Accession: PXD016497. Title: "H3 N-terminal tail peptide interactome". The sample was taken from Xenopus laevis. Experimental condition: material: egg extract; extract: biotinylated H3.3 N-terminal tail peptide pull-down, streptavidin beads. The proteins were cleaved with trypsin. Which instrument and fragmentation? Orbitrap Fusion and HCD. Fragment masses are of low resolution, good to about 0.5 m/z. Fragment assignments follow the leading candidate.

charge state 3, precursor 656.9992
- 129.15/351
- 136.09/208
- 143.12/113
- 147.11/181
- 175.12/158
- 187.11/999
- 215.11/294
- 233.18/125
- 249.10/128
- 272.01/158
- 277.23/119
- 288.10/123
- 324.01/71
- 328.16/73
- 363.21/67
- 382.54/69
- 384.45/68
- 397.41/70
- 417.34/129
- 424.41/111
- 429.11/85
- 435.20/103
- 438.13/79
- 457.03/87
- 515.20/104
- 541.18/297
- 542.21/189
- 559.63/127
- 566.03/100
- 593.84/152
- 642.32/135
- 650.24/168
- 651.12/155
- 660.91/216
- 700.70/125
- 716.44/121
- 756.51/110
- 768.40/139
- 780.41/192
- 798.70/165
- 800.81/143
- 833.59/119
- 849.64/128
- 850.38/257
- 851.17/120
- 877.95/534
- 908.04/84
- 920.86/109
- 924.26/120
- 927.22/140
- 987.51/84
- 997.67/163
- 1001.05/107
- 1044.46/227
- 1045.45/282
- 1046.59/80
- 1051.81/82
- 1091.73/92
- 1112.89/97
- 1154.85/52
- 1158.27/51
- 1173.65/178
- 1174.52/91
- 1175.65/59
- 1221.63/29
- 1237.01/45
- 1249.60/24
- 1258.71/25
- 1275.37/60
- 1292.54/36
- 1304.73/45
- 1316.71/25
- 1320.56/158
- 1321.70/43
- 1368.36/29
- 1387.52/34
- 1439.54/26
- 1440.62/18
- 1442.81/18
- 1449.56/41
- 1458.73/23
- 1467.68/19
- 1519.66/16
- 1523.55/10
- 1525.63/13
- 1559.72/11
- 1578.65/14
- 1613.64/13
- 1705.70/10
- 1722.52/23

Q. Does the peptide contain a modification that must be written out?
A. Nope.

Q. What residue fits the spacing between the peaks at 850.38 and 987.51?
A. The difference is 137.13, which corresponds to histidine (H), residue mass 137.06.

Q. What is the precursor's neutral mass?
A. The value is 1967.976 Da, the product of (m/z − 1.00728) and 3.

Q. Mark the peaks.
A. 175.12 (y1); 187.11 (a2); 215.11 (b2); 272.01 (b3); 650.24 (y5); 660.91 (y11^2); 716.44 (y12-H2O^2); 798.70 (y13^2); 849.64 (y14^2); 850.38 (y7); 877.95 (y15^2); 987.51 (y8); 1044.46 (y9); 1173.65 (y10); 1174.52 (y10 13C); 1320.56 (y11); 1321.70 (y11 13C); 1449.56 (y12)

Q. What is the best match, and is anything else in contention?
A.
1. TLGTFEFEGHSLTQFVR 99%

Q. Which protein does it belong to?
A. Serine/threonine-protein kinase TOR (mtor.L, A0A1L8FKW5), residues 579 to 595.

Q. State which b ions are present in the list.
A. b2 and b3.

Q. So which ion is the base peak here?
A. The peak at m/z 187.11 is a2: the first 2 residues (TL), charge 1+, minus CO.

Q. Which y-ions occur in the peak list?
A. y1, y5, y7, y8, y9, y10, y11, y12, y13, y14 and y15.